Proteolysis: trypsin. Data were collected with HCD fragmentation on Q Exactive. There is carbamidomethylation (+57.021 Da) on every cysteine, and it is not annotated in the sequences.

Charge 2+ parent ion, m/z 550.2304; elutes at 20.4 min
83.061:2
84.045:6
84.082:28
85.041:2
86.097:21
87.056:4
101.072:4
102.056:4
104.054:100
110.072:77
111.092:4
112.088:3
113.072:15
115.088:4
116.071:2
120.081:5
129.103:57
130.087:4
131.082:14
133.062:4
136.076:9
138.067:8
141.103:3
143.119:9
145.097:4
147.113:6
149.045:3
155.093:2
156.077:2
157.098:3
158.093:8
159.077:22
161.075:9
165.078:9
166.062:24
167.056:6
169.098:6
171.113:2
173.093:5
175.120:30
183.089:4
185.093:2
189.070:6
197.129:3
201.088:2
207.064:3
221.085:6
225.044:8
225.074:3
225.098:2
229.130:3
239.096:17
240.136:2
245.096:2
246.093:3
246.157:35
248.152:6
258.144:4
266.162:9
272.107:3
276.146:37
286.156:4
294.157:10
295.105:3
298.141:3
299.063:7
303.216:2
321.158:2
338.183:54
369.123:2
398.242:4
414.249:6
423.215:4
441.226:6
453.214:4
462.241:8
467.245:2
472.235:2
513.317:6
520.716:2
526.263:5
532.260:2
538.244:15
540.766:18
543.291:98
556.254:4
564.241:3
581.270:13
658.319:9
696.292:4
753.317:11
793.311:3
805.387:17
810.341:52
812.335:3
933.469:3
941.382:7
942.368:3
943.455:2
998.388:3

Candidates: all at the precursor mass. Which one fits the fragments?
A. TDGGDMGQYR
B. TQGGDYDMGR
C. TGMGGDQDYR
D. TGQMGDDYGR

Answer: C
The number of matched b and y ions is 3 for A, 2 for B, 9 for C and 4 for D.

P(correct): 0.99
Fragment assignments: immonium Q-17 at 84.045 | immonium Q at 101.072 | immonium M at 104.054 | immonium R-17 at 112.088 | a2 at 131.082 | immonium Y at 136.076 | y1-17 at 158.093 | b2 at 159.077 | y1 at 175.120 | internal GMG at 246.093 | b3-18 at 272.107 | y2-17 at 321.158 | y2 at 338.183 | y3 at 453.214 | y4-17 at 564.241 | y4 at 581.270 | y5 at 696.292 | y6 at 753.317 | y7-17 at 793.311 | y7 at 810.341 | y8 at 941.382